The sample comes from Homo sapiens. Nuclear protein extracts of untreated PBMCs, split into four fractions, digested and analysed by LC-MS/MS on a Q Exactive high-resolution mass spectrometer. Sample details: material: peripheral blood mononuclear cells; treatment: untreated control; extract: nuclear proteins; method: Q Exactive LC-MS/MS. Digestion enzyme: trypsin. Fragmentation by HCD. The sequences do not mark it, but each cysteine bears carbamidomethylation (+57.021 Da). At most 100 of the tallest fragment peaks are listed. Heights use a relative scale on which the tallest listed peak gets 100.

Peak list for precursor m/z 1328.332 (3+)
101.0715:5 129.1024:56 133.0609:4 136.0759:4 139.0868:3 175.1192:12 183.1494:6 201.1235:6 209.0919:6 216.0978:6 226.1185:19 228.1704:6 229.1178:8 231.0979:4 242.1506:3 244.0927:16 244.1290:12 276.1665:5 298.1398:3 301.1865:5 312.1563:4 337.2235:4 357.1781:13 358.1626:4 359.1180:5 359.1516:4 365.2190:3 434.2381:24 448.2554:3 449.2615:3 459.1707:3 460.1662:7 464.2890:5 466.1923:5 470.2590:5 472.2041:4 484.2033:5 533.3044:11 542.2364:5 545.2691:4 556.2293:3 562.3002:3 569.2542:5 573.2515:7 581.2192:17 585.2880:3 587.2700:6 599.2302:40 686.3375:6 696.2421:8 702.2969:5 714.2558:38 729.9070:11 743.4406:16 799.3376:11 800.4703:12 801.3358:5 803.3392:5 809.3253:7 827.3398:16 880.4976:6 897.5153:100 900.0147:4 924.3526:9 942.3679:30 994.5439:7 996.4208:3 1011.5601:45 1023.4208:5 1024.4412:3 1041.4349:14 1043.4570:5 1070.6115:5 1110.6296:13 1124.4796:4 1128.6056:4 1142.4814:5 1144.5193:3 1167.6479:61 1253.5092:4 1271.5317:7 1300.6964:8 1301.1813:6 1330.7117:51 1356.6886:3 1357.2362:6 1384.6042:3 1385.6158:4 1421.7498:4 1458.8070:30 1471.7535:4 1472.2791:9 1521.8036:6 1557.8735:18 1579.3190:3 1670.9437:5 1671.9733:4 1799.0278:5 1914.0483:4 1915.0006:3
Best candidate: [-17.0265]-QEDKDDLDVTELTNEDLLDQLVKYGVNPGPIVGTTR (0.99)
PTMs: cyclisation to pyroglutamate on the N-terminus
Explained intensity: 75%
Backbone bonds with an ion: 26 of 35
Order taken from the database: Q1-K4, T13-D16, P30-I31, G33-T34
Explained peaks: {"897.5153": "y9", "1167.6479": "y12", "1330.7117": "y13", "1011.5601": "y10", "599.2302": "b5", "714.2558": "b6", "1458.8070": "y14", "942.3679": "b8", "434.2381": "y4", "1557.8735": "y15", "581.2192": "b5-18", "244.0927": "int(NE)", "827.3398": "b7", "743.4406": "y7", "1041.4349": "b9", "357.1781": "int(LDQ)", "1110.6296": "y11", "800.4703": "y8", "175.1192": "y1", "244.1290": "int(DK)", "729.9070": "y14(2+)", "533.3044": "y5", "924.3526": "b8-18", "696.2421": "b6-18", "229.1178": "int(DL)", "1271.5317": "b11", "809.3253": "b7-18", "460.1662": "int(TNED)", "880.4976": "y9-17", "201.1235": "int(VT)", "228.1704": "int(VK)", "216.0978": "int(TN)", "484.2033": "b4", "1023.4208": "b9-18", "101.0715": "imm Q", "466.1923": "b4-18", "1799.0278": "y17", "1070.6115": "y20(2+)", "276.1665": "y2", "359.1180": "int(NED)", "1142.4814": "b10", "464.2890": "int(PGPIV)", "470.2590": "int(LLDQ)", "1670.9437": "y16", "1914.0483": "y18", "900.0147": "y17(2+)", "136.0759": "imm Y", "1385.6158": "b12 M+1", "1253.5092": "b11-18", "231.0979": "int(TE)", "472.2041": "int(NEDL)", "1124.4796": "b10-18", "358.1626": "int(EDL)", "449.2615": "y9(2+)", "242.1506": "int(QL)", "459.1707": "int(DDLD)", "365.2190": "int(PGPI)", "1384.6042": "b12", "448.2554": "int(VKYG)"}